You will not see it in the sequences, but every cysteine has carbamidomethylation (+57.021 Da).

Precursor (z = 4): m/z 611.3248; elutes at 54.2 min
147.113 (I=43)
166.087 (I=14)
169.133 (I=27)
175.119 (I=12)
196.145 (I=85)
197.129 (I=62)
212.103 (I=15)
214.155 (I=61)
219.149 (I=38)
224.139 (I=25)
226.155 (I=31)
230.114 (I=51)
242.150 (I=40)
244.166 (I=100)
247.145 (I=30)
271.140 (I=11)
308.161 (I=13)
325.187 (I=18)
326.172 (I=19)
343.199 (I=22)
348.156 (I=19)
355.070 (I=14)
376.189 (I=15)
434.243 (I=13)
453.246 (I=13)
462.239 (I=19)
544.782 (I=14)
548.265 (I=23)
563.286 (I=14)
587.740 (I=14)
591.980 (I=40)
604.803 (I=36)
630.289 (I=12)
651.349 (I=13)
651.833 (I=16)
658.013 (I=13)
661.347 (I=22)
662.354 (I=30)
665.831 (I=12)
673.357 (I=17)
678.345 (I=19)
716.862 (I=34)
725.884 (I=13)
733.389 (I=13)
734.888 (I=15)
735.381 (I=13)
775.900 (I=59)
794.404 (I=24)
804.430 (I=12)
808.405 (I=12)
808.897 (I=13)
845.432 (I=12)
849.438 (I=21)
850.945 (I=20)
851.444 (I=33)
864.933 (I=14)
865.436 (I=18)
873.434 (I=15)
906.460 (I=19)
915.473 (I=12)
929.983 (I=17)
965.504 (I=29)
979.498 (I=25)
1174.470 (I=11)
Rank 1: QITQLLGDVDRSPRPDFPYPK (confidence 90%)
Formula: C110H172N30O33
Calculated monoisotopic mass: 2441.2703 Da
Precursor error: -0.1 ppm
Share of listed intensity explained: 26%
Bonds covered: 8 of 20
Organism: Madurella mycetomatis
Neutral mass: 2441.270 Da
Residues whose order the peaks leave open: Q1-I2, G7-D16, F17-Y19
Peak identities:
y2	244.166
a2	214.155
y1	147.113
b2	242.150
y2-H2O	226.155
b2-H2O	224.139
b3	343.199
b3-H2O	325.187
y16++	929.983
y15++	873.434
y17+++	658.013
y5	651.349
b4-H2O	453.246

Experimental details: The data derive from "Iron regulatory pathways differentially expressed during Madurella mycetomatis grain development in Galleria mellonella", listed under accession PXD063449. Sample source (organism): Madurella mycetomatis. Recorded for this sample: strain: MM55; material: mycelia; treatment: iron limitation; time: 7 days; medium: iron-deplete yeast nitrogen base with glucose and glutamine, pH 6.5; extract: SDS lysate, FASP tryptic digest. Peptides were generated by digestion with trypsin. The measurements used Q Exactive as the mass spectrometer and HCD for fragmentation.